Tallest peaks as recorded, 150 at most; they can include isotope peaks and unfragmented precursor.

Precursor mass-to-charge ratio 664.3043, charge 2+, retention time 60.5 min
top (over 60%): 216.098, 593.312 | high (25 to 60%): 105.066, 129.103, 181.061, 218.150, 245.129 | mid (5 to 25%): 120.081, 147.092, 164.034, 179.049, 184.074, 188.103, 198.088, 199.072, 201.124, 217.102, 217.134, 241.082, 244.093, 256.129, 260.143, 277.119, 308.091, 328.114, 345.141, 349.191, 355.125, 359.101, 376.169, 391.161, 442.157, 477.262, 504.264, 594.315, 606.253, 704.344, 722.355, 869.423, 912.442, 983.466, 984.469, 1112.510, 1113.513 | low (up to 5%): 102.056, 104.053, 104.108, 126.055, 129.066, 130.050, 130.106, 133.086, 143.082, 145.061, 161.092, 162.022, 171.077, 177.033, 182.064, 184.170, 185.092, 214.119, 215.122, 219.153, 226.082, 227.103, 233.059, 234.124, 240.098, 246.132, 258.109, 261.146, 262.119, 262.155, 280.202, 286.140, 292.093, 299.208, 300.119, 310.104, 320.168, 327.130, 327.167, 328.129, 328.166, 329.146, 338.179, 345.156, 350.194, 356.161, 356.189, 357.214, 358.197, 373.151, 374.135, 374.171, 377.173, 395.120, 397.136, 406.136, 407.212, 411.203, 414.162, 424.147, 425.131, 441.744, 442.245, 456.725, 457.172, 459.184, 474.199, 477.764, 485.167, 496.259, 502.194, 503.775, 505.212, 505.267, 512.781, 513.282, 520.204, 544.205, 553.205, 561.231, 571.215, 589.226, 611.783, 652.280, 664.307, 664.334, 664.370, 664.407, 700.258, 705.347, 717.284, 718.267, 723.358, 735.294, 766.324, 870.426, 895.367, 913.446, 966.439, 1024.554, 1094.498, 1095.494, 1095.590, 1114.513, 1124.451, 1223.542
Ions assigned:
ion	m/z
y2	218.150
y3	349.191
y4	496.259
y5	593.312
y6	722.355
y7	869.423
y8	983.466
y9	1112.510
b2	216.098
b3	345.141
b4	459.184
b5	606.253
b6	735.294
y2-NH3	201.124
y6-H2O	704.344
y8-NH3	966.439
y9-H2O	1094.498
y10-NH3	1223.542
y10-H2O^2	611.783
b2-H2O	198.088
b2-NH3	199.072
b3-H2O	327.130
b3-NH3	328.114
b4-NH3	442.157
b5-NH3	589.226
b6-H2O	717.284
b6-NH3	718.267
a2	188.103
precursor^2	664.307
int. PF-CO	217.134
int. EN-H2O	226.082
int. EP	227.103
int. NF-CO	234.124
int. QE-H2O	240.098
int. EN	244.093
int. PF	245.129
int. QE	258.109
int. MK	260.143
int. NF	262.119
int. FE	277.119
int. FEP-H2O	356.161
int. ENF-H2O	373.151
int. FEP	374.171
int. PFM	376.169
int. ENF	391.161
int. FMK	407.212
int. PFMK	504.264
int. EPFM	505.212
int. ENFE	520.204
imm(E)	102.056
imm(M)	104.053
imm(F)	120.081
b2 M+1	217.102
y2 M+1	219.153
int. PF M+1	246.132
int. MK M+1	261.146
y3 M+1	350.194
int. PFM M+1	377.173
int. PFMK M+1	505.267
y5 M+1	594.315
y6-H2O M+1	705.347
y6 M+1	723.358
y7 M+1	870.426
y8 M+1	984.469
y9-H2O M+1	1095.494
y9 M+1	1113.513
y9 M+2	1114.513
Rank 1: SQENFEPFMKA
Confidence: high
Next best: n/a
Mass error: +2.0 ppm | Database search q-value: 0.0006 | From protein: Fatty acid-binding protein, liver (Fabp1, P12710) | Protein positions: 11-21 | Precursor neutral mass: 1326.594 Da | Residues the ladder does not order: S1-Q2, K10-A11

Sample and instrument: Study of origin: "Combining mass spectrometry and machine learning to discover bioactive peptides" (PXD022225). Sample: Mus musculus. These peptides were analyzed without prior protease digestion. Fragmentation was carried out by HCD.